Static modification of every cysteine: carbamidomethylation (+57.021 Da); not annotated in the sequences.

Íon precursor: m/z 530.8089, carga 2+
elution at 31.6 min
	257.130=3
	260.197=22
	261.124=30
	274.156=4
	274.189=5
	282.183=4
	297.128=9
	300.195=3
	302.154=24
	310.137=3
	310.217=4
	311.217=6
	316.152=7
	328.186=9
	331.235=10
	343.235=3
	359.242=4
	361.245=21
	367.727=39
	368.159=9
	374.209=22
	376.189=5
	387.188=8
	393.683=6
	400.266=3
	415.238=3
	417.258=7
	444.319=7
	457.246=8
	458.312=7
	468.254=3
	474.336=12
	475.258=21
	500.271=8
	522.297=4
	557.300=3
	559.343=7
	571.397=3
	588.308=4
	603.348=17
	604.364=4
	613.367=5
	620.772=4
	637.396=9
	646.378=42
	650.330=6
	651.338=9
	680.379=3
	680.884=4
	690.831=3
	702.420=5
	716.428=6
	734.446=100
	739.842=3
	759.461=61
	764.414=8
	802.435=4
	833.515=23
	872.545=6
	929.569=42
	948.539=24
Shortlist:
  MGILSDIALK [high, 99%]
Modified residues: none
Theoretical neutral mass: 1059.5998 Da
Share of listed intensity explained: 33%
Bonds covered: 8 of 9
From protein: ATPase AAA-type core domain-containing protein (MXAN_2986, Q1D828)
Protein's organism: Myxococcus xanthus
Measured neutral mass: 1059.603 Da
Ion assignments: {"y2": 260.197, "a3": 274.156, "b3": 302.154, "int LSD": 316.152, "y3": 331.235, "int SDIA": 387.188, "b4": 415.238, "y4": 444.319, "parent-17(2+)": 522.297, "y5": 559.343, "y6": 646.378, "y7": 759.461, "y8": 872.545, "y9": 929.569}

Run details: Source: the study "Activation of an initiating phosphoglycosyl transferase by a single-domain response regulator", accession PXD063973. The sample was prepared from Myxococcus xanthus DK 1622. Sample details: strain: DK1622 background; material: cells. Digestion was done with trypsin. Measured on Orbitrap Exploris 480 (HCD).